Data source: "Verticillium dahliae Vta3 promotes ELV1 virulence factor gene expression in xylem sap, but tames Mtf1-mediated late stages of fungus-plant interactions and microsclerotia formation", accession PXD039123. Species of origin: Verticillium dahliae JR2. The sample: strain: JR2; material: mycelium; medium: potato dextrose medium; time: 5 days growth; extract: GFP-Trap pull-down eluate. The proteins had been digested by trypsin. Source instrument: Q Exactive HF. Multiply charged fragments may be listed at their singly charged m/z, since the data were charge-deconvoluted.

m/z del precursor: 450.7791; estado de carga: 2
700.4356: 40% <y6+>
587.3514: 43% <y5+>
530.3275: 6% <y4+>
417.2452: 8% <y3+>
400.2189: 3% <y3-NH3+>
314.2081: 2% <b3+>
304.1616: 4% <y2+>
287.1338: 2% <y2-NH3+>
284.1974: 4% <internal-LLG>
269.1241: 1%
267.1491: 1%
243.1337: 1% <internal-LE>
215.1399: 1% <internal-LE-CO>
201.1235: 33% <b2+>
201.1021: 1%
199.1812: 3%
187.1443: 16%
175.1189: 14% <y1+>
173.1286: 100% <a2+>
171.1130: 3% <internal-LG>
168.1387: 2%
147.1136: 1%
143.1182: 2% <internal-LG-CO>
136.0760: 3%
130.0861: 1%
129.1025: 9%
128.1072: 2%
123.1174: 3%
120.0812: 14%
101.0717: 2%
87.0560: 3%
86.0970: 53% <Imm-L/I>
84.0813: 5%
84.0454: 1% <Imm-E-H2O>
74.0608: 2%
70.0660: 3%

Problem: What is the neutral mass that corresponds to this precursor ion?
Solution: The calculation (m/z − 1.00728) × 2 returns 899.544 Da.

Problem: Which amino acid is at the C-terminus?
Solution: R, arginine.

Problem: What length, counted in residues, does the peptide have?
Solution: Length: 8 residues.

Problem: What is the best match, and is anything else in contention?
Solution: SLLGLLER - 99%

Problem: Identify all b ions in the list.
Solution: b2 and b3.

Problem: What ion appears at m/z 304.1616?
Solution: m/z 304.1616 is y2+: the last 2 residues (ER), charge 1+.

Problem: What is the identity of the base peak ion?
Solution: m/z 173.1286, ion a2+, the first 2 residues (SL), charge 1+, minus CO.

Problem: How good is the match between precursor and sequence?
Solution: We calculate m/z 450.7793, so the error is -0.4 ppm.